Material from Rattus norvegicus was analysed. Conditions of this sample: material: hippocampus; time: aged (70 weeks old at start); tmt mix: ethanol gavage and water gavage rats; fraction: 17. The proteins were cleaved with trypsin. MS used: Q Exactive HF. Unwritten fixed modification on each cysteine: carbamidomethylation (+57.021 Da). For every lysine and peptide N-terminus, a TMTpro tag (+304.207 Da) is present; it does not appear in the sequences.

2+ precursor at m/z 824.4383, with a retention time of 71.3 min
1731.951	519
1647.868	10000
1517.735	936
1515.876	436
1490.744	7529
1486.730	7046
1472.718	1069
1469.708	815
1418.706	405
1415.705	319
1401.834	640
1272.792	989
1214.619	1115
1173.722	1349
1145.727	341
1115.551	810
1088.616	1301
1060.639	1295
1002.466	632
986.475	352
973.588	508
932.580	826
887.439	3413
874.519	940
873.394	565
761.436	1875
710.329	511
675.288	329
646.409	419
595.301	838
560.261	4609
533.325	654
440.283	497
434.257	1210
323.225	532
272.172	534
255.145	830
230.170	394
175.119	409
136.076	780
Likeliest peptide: EVLDLVDQCPR
Posterior probability: 99%
Modifications: only the fixed ones
Molecular formula: C64[13C]7H119N17[15N]2O23S
Precursor mass error: -0.1 ppm
Source protein: UMP-CMP kinase 2, mitochondrial (Cmpk2, D3ZC63)
Protein's organism: Rattus norvegicus
Measured neutral mass: 1646.862 Da
What each peak is: {"y1": 175.12, "y2-NH3": 255.15, "y2": 272.17, "b1": 434.26, "b2": 533.33, "y4": 560.26, "b3": 646.41, "y5": 675.29, "b4": 761.44, "b5": 874.52, "y7": 887.44, "b6": 973.59, "y8": 1002.47, "b7": 1088.62, "y9": 1115.55, "y10": 1214.62, "precursor": 1647.87}